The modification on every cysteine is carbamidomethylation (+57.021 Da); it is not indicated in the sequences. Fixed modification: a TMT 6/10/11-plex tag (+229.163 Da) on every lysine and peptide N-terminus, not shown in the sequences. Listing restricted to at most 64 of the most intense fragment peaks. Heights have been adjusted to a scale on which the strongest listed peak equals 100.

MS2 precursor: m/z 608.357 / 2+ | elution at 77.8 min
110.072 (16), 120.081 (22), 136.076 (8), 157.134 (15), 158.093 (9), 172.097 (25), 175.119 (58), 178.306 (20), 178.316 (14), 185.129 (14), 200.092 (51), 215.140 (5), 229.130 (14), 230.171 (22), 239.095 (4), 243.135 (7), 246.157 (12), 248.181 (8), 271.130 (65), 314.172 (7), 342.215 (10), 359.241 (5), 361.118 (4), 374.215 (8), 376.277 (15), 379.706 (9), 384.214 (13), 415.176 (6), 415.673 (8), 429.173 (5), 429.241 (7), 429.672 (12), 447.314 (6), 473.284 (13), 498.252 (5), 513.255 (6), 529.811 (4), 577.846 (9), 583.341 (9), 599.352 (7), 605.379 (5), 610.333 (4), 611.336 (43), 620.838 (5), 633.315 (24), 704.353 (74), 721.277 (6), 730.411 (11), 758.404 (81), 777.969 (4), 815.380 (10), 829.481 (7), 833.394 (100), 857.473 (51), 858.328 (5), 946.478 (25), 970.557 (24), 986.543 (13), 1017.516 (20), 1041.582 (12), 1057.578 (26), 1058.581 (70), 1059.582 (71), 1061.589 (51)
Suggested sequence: GD[Dehydrated]GGLFVLAR (prob. 85%)
Modified residues: dehydration on D2 | Formula: C53[13C]4H91N14[15N]O14 | Monoisotopic mass: 1214.6974 Da | Intensity explained: 31% | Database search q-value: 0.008 | Species: Arabidopsis thaliana | Measured neutral mass: 1214.699 Da
Peaks accounted for:
imm(F)	120.08
y1-NH3	158.09
y1	175.12
y2-NH3	229.13
whole tag	230.17
y2	246.16
y3-NH3	342.22
y3	359.24
b4	498.25
a5	583.34
precursor-H2O++	599.35
y5	605.38
b5	611.34
a6	730.41
b6	758.40
a7	829.48
b7	857.47
b8	970.56

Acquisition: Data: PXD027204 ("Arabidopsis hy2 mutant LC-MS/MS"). Organism: Arabidopsis thaliana. Sample conditions: strain: Col-4; material: seedlings; genotype: wild type; medium: half-strength Murashige and Skoog, 1% sucrose, agar; fraction: 5. enzyme=trypsin. Precursors were fragmented using HCD; instrument: Orbitrap Fusion Lumos.